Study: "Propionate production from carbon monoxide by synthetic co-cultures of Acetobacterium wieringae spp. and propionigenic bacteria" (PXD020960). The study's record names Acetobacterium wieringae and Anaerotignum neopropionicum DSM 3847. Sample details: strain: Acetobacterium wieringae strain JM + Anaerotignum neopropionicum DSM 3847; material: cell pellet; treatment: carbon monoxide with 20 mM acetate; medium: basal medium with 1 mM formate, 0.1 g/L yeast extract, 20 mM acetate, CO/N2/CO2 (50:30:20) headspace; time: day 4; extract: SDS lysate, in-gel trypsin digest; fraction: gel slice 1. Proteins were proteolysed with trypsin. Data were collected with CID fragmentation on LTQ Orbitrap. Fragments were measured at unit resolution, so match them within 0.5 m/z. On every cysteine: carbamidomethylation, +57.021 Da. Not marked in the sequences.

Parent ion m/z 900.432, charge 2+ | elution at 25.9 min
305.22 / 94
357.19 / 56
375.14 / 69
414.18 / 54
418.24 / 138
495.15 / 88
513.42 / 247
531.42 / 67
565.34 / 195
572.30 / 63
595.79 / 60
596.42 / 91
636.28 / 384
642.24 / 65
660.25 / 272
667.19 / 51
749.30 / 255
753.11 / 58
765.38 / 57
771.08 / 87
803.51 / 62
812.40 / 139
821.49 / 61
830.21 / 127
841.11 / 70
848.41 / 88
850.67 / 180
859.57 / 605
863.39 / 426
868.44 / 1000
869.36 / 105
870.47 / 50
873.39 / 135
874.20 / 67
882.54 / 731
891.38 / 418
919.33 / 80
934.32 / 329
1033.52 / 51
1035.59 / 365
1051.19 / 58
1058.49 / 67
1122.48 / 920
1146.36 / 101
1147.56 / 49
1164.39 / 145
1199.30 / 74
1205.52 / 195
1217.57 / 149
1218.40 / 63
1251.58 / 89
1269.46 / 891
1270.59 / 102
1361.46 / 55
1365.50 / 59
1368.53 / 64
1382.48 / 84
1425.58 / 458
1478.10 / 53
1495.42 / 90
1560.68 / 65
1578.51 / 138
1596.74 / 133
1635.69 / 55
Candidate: TGTDGVM(ox)STANLAM(ox)LTGK
Confidence in the match: 0.99
Modifications: oxidation on M7 and oxidation on M14
Molecular formula: C72H126N20O29S2
Bonds covered: 15 of 17
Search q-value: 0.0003
Source protein: Formate dehydrogenase subunit alpha (fdhF, A0A1F2PKE7)
Protein positions: 513-530
Ions assigned:
* 1122.48 = y11
* 1269.46 = y12
* 1425.58 = y14
* 863.39 = y8
* 891.38 = p-H2O^2+
* 636.28 = y6
* 1035.59 = y10
* 934.32 = y9
* 660.25 = b7-H2O
* 749.30 = y7
* 565.34 = y5
* 1217.57 = b13-H2O
* 1164.39 = b12
* 812.40 = y16-H2O^2+
* 1578.51 = b16-H2O
* 418.24 = y4
* 1596.74 = b16
* 1270.59 = y12 isotope
* 1146.36 = b12-H2O
* 305.22 = y3
* 1495.42 = b15
* 1251.58 = y12-H2O
* 848.41 = b9-H2O
* 771.08 = y15^2+
* 1382.48 = b14
* 919.33 = b10-H2O
* 375.14 = b4
* 1368.53 = y13
* 821.49 = y16^2+
* 1365.50 = b14-NH3
* 1051.19 = b11
* 765.38 = b8
* 357.19 = b4-H2O
* 1635.69 = b17-H2O
* 414.18 = b5-H2O
* 1033.52 = b11-H2O